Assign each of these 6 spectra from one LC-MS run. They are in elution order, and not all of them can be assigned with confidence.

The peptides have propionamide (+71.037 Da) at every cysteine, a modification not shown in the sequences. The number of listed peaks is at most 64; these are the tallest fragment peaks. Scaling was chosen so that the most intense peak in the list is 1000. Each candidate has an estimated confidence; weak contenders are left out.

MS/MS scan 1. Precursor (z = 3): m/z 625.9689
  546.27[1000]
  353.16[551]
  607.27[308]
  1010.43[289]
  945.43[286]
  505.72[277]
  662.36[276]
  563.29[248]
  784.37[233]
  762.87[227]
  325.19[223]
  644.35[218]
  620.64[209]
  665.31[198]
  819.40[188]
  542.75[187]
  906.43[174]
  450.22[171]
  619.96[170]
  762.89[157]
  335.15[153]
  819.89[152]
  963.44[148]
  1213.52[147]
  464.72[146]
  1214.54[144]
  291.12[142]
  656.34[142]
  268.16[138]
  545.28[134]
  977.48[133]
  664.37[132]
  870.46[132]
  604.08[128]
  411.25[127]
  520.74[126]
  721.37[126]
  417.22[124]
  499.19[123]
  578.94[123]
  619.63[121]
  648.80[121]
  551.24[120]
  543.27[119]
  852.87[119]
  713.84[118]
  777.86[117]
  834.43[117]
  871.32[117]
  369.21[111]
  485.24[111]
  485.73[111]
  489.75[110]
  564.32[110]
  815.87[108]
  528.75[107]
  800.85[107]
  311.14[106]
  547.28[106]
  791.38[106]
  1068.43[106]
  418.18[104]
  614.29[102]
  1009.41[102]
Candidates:
1. HTNPIVEN(+0.98)GQTHPCQK with an M+1 precursor, moderate
Annotation:
546.27  y4
353.16  b3
607.27  y10^2+
945.43  b9-18
662.36  b6
563.29  b5
784.37  y6
325.19  int(NPI)
644.35  b6-18
665.31  b12^2+
542.75  y9^2+
906.43  b8
450.22  b4
619.96  prec-17^3+
335.15  b3-18
963.44  b9
1213.52  y10
545.28  b5-18
619.63  prec-18^3+
713.84  b13^2+
485.24  y8^2+
800.85  b14^2+

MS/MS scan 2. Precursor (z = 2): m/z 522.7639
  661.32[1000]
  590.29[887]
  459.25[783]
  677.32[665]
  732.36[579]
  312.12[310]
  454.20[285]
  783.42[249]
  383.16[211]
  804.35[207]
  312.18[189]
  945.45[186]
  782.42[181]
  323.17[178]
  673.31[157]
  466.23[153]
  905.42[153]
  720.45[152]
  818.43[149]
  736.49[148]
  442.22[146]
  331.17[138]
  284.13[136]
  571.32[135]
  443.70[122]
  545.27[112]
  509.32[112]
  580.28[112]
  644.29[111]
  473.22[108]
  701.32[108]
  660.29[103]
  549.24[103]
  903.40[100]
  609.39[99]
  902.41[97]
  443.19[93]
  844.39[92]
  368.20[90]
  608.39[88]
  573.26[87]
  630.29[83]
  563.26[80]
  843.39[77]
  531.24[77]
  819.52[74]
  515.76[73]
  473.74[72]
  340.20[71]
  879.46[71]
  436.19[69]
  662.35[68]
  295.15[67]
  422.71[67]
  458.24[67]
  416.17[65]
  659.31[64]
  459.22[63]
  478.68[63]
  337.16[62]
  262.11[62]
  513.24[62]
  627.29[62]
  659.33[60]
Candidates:
1. VAT(-18.01)NPNFDGK, low
Annotation:
677.32  y6
945.45  y9
466.23  y4
580.28  y5
473.22  y9^2+
660.29  y6-17
368.20  b4
563.26  y5-17
659.31  y6-18

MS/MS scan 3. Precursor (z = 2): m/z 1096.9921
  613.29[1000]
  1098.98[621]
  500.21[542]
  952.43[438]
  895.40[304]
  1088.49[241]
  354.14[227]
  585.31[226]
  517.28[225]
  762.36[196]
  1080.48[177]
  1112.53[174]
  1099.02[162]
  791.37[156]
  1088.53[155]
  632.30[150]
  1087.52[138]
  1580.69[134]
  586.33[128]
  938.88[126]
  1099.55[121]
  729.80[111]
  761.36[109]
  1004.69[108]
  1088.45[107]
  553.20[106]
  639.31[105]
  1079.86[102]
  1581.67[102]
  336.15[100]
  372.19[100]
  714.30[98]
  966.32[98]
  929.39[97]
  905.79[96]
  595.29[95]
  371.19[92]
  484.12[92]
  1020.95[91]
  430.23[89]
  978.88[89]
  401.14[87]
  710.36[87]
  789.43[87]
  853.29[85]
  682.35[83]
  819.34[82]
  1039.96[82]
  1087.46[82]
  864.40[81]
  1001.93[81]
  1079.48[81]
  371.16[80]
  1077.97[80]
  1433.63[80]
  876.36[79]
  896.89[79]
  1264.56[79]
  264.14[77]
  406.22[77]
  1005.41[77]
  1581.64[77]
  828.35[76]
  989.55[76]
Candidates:
1. NQQEIPSYLN(+0.98)DEPPEGSM(+15.99)K, very low
Annotation:
613.29  b5
500.21  b4
1088.49  prec-17^2+
354.14  b3-17
1580.69  y14
761.36  y7
595.29  b5-18
371.19  int(QEI)
1039.96  y18^2+
371.16  b3
1005.41  y9

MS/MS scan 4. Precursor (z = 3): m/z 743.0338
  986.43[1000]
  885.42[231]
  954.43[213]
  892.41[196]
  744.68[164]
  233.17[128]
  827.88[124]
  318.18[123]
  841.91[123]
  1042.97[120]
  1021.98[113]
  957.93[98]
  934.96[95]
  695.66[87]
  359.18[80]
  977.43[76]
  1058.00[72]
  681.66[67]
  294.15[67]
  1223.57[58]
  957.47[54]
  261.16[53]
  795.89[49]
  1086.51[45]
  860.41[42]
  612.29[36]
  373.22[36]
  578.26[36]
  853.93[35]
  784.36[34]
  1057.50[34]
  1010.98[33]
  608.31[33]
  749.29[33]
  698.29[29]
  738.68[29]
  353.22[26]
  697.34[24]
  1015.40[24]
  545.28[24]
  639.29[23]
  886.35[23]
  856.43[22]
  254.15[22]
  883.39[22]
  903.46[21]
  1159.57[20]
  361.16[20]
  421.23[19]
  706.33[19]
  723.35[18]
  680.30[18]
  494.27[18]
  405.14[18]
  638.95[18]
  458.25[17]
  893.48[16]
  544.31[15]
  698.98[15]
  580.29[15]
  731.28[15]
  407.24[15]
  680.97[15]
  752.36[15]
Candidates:
1. IACVSPSDRDFM(+15.99)ETLNTLK, high
Calculated monoisotopic mass: 2226.0661 Da; Mass error: +6.1 ppm; Explained intensity: 20%
Annotation:
885.42  y15^2+
841.91  y14^2+
1021.98  y17^2+
934.96  y16^2+
359.18  b3
1058.00  y18^2+ M+1
681.66  y17^3+
1057.50  y18^2+
545.28  b5
458.25  b4

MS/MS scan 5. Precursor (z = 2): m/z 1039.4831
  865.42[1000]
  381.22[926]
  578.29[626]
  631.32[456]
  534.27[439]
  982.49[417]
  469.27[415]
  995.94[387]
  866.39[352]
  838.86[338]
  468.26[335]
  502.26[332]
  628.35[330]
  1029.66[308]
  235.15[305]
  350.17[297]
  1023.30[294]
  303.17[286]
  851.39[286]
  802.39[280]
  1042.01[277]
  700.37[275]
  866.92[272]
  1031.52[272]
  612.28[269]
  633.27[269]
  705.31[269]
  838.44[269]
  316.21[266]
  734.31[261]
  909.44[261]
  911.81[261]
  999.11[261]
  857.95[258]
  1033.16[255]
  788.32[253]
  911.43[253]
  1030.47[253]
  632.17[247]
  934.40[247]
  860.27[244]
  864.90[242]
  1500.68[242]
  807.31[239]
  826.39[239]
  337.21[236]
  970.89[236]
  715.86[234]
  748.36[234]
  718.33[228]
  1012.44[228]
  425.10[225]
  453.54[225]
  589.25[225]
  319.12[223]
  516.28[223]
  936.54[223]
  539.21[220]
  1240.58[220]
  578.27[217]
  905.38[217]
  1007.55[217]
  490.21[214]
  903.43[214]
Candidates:
1. VYSLDSADSFQSFYSPHK, high
Calculated monoisotopic mass: 2076.9429 Da; Mass error: +4.2 ppm; Explained intensity: 27%
Annotation:
865.42  y7
381.22  y3
578.29  b5
631.32  y5
468.26  y4
235.15  a2
350.17  b3
851.39  b8
1030.47  prec-18^2+
864.90  y15^2+
1500.68  y13
718.33  b7-18

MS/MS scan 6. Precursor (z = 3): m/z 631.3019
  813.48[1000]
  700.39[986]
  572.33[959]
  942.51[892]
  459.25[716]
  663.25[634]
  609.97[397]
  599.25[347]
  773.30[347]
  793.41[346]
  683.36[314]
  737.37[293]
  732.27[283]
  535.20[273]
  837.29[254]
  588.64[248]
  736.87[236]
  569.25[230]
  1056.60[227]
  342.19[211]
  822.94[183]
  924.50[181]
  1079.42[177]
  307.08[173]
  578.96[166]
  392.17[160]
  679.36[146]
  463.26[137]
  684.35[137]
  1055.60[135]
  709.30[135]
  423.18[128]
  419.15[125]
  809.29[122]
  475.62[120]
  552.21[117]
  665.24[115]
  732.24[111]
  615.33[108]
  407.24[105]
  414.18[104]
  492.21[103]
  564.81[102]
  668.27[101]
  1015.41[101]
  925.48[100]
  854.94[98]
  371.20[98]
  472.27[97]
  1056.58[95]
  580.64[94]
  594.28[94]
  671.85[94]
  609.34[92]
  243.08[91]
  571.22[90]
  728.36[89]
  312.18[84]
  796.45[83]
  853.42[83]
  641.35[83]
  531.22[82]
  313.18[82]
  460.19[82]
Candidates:
1. (+27.99)-M(+15.99)MLDQCLELQLFHR, moderate
2. (+27.99)-MM(+15.99)LDQCLELQLFHR, very low
Annotation for the leading candidate:
813.48  y6
700.39  y5
572.33  y4
942.51  y7
459.25  y3
663.25  b5
609.97  prec-64^3+
599.25  b5-64
773.30  b6-64
793.41  y12^2+
683.36  y5-17
737.37  y11^2+ M+1
535.20  b4
837.29  b6
736.87  y11^2+
342.19  y5-17^2+
924.50  y7-18
1079.42  b8
307.08  b2
392.17  a3
679.36  y10^2+
1055.60  y8
615.33  y9^2+
407.24  y6^2+
925.48  y7-17
728.36  y11-17^2+
312.18  y2
796.45  y6-17
531.22  int(LDQC)

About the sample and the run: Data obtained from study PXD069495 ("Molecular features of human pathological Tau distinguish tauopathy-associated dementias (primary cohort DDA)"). Sample origin: Homo sapiens. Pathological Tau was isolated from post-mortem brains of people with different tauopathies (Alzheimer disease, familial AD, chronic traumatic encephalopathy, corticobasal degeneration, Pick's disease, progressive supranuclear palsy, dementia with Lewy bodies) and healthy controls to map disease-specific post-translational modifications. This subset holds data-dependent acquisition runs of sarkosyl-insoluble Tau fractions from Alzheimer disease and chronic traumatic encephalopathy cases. Digest: trypsin. Run on timsTOF Pro.